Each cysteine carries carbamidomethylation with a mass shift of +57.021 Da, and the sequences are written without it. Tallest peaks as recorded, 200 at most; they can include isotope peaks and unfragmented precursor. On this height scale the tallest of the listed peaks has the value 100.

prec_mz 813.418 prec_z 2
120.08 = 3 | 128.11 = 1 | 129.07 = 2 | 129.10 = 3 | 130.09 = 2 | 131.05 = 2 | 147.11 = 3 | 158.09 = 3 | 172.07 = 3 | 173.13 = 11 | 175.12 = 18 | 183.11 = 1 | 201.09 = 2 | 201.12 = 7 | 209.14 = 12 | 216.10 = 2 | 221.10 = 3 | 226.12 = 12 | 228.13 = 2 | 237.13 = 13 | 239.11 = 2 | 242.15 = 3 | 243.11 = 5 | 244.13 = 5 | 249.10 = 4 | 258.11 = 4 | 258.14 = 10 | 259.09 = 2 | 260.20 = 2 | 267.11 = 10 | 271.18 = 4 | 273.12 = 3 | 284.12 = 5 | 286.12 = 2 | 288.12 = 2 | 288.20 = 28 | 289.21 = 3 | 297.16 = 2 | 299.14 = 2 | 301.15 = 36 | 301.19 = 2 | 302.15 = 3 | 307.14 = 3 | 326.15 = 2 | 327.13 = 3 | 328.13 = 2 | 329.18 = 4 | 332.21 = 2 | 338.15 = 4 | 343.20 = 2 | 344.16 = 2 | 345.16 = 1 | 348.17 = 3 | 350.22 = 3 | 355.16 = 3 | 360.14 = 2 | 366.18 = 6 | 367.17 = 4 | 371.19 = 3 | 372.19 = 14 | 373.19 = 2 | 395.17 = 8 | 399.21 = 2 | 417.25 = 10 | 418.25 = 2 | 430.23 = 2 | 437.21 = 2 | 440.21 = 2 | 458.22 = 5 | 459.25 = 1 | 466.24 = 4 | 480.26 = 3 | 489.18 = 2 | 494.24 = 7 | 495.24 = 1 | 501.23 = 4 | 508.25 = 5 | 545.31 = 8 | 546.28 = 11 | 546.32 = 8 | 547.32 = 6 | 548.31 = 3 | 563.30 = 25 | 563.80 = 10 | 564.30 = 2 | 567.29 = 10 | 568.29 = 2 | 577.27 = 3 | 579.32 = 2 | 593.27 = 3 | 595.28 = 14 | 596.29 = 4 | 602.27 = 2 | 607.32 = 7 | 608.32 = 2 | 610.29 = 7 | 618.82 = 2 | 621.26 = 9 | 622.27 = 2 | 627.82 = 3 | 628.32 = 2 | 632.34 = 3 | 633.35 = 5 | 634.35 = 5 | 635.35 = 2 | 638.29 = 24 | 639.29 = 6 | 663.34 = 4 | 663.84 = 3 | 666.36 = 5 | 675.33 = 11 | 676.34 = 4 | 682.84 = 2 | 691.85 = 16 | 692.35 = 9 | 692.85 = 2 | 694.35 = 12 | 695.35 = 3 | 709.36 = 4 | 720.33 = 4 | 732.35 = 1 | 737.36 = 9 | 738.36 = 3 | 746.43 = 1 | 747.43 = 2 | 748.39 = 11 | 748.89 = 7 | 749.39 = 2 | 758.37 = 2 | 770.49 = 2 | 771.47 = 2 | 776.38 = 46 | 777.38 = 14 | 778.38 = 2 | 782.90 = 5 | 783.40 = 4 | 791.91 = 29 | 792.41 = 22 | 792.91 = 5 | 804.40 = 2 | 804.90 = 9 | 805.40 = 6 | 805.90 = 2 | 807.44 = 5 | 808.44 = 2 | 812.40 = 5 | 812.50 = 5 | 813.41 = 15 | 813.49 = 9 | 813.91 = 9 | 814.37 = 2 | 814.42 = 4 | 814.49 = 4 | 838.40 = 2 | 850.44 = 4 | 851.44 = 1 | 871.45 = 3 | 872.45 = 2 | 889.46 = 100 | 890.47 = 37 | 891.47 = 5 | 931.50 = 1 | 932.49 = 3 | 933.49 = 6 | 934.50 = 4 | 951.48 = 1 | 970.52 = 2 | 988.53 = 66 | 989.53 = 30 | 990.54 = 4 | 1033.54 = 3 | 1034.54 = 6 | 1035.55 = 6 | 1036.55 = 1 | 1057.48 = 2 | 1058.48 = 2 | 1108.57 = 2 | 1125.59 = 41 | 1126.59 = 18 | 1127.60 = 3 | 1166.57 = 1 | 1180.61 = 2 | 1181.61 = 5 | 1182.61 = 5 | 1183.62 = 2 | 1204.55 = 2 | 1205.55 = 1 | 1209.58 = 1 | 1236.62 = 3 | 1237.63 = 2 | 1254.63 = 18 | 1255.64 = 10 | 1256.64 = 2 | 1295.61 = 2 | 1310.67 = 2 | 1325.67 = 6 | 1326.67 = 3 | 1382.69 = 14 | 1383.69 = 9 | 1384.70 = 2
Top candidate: [Carbamyl]-SLGAEHVITEEELR
Match probability: 0.90
Modifications: carbamylation on the N-terminus
Chemical formula: C68H112N20O26
Calculated mass: 1624.8057 Da
Matched intensity: 68%
Bonds covered: 13 of 13
Protein's organism: Homo sapiens
Precursor neutral mass: 1624.821 Da
Annotated peaks:
y1 175.12
y2 288.20
y3 417.25
y4 546.28
y5 675.33
y6 776.38
y7 889.46
y8 988.53
y9 1125.59
y9^2+ 563.30
y10 1254.63
y10^2+ 627.82
y11 1325.67
y11^2+ 663.34
y12 1382.69
y12^2+ 691.85
y13^2+ 748.39
b1 131.05
b2 244.13
b3 301.15
b4 372.19
b5 501.23
b6 638.29
b7 737.36
b8 850.44
b9 951.48
b11 1209.58
y1-NH3 158.09
y2-NH3 271.18
y6-H2O 758.37
y7-H2O 871.45
y8-H2O 970.52
y9-NH3 1108.57
y10-H2O 1236.62
y10-H2O^2+ 618.82
y12-H2O^2+ 682.84
b2-H2O 226.12
a6 610.29
a7 709.36
p-H2O^2+ 804.40
p-NH3^2+ 804.90
p^2+ 813.41
GA internal 129.07
AE internal 201.09
HV-CO internal 209.14
HV internal 237.13
EH-CO internal 239.11
LGA internal 242.15
EH-H2O internal 249.10
GAE internal 258.11
EE internal 259.09
EH internal 267.11
AEH internal 338.15
EHV-H2O internal 348.17
HVI internal 350.22
TEE internal 360.14
EHV internal 366.18
LGAE internal 371.19
GAEH internal 395.17
AEHV internal 437.21
TEEE internal 489.18
y2 isotope 289.21
b3 isotope 302.15
b4 isotope 373.19
y3 isotope 418.25
y9^2+ isotope 563.80
y9^2+ 2nd isotope 564.30
y10^2+ isotope 628.32
b6 isotope 639.29
y11^2+ isotope 663.84
y5 isotope 676.34
y12^2+ isotope 692.35
y12^2+ 2nd isotope 692.85
b7 isotope 738.36
y13^2+ isotope 748.89
y13^2+ 2nd isotope 749.39
y6 isotope 777.38
y6 2nd isotope 778.38
p-NH3^2+ isotope 805.40
p-NH3^2+ 2nd isotope 805.90
p^2+ isotope 813.91
p^2+ 2nd isotope 814.42
b8 isotope 851.44
y7-H2O isotope 872.45
y7 isotope 890.47
y7 2nd isotope 891.47
y8 isotope 989.53
y8 2nd isotope 990.54
y9 isotope 1126.59
y9 2nd isotope 1127.60
y10-H2O isotope 1237.63
y10 isotope 1255.64
y10 2nd isotope 1256.64
y11 isotope 1326.67
y12 isotope 1383.69
y12 2nd isotope 1384.70

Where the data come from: The sample derives from Homo sapiens. Conditions of this sample: clinical group: histologically normal; time: adult; material: CD4+ T cells; extract: basic reversed-phase peptide fractionation; method: basic reversed-phase fractionation, LTQ Orbitrap Elite; fraction: 23. Proteolysis: trypsin. Ion dissociation was performed by HCD.